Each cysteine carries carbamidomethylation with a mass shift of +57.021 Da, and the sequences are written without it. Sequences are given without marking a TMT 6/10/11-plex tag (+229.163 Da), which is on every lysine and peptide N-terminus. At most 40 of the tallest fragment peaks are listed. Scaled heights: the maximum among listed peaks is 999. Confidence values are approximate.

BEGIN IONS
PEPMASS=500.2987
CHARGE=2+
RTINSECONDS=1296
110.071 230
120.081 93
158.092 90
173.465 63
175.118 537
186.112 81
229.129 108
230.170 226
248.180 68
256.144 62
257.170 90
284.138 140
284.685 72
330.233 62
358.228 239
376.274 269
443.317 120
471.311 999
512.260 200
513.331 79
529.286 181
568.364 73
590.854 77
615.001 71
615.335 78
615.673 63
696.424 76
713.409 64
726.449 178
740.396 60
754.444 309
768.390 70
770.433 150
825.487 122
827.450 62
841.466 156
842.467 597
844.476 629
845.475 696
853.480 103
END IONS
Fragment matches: y1 = 175.118; y4 = 529.286; y6 = 713.409; b2 = 358.228; b3 = 471.311; b4 = 568.364; b5 = 754.444; b6 = 825.487; y1-NH3 = 158.092; y2-NH3 = 229.129; y4-NH3 = 512.260; a2 = 330.233; a3 = 443.317; a5 = 726.449; int(PW-CO) = 256.144; int(PW) = 284.138; whole tag = 230.170
Peptide candidates:
1. GALPWAR - 0.99
Modified residues: only the fixed ones
Formula: C44[13C]4H75N12[15N]O10
Intensity explained: 49%
Cleavages seen: 6 of 6
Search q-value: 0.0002
Organism: Chaetomium thermophilum
Order taken from the database: none

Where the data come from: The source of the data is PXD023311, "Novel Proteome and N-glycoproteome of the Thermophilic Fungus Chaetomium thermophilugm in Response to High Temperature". In terms of species, the sample is from Thermochaetoides thermophila. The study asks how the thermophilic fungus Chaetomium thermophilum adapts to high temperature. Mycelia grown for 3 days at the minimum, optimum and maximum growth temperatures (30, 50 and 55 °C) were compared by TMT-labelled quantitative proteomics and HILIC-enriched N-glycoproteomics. Conditions of this sample: strain: CGMCC 3.17990; material: mycelium; medium: CCM medium; time: 3 days growth; temperature: 30, 50 and 55 °C mixed in one TMT set; fraction: 14. Proteins were subjected to digestion with trypsin. Data were collected with HCD fragmentation on Q Exactive Plus.